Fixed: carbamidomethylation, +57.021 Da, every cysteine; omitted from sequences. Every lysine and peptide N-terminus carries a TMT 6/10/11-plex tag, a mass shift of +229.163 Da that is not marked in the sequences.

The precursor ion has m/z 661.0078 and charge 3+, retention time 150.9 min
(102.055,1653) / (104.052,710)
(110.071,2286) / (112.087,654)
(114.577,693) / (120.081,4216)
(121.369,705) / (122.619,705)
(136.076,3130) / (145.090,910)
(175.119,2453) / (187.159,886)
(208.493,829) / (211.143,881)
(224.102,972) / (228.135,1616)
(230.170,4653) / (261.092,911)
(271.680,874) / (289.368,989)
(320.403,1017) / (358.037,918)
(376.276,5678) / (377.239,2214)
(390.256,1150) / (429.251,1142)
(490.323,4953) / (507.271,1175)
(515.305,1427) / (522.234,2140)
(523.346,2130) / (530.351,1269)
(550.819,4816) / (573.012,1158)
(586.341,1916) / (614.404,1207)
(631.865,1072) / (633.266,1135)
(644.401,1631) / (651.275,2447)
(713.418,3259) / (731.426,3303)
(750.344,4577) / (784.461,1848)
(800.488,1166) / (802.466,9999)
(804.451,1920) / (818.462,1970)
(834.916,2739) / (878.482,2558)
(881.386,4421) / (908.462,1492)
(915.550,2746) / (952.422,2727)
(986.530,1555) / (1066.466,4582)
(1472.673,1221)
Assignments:
175.119  y1
522.234  y4
651.275  y5
750.344  y6
881.386  y7
952.422  y8
1066.466  y9
377.239  b1
490.323  b2
644.401  b4
731.426  b5
802.466  b6
915.550  b7
633.266  y5-18
713.418  b5-18
784.461  b6-18
211.143  int. IP
228.135  int. LN
102.055  imm. E
104.052  imm. M
112.087  imm. R-17
120.081  imm. F
230.170  whole tag
Possible sequences:
1) FIPGSALNAMVETMDR - 99%
Modified residues: only the fixed ones
Molecular formula: C83[13C]4H142N21[15N]O26S2
Share of listed intensity explained: 56%
Cleavages seen: 12 of 15

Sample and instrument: Derived from Felis catus. The proteins had been digested by trypsin. Instrument for these spectra: Orbitrap Fusion Lumos.